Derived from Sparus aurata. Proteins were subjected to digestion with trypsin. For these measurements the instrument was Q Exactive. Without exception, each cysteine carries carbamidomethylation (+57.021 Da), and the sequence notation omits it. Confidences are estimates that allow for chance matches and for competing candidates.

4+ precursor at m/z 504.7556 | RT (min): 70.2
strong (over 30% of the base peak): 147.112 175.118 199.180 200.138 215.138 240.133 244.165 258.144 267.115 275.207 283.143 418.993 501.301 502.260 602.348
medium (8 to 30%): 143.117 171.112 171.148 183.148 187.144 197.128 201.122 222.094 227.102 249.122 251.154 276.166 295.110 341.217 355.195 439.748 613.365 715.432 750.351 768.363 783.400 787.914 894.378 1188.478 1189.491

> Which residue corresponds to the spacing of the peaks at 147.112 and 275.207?
Between the peaks lies a gap of 128.095, matching lysine (K), for which the residue mass is 128.095.

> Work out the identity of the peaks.
147.112 y_1+, 251.154 y_4++, 267.115 a_2+, 275.207 y_2+, 295.110 b_2+, 355.195 internal PEK, 501.301 y_4+, 602.348 y_5+, 715.432 y_6+, 787.914 y_14++, 1188.478 b_10+, 1189.491 b_10+ isotope

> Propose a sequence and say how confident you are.
- MYFTSEKGDEILTPEKK, 99%

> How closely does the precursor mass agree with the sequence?
The expected m/z is 504.7553, making the error +0.6 ppm.

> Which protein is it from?
Ig-like domain-containing protein (A0A671USN8), residues 390 to 406.

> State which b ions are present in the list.
b2 and b10.

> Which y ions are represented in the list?
y1, y2, y4, y5, y6 and y14.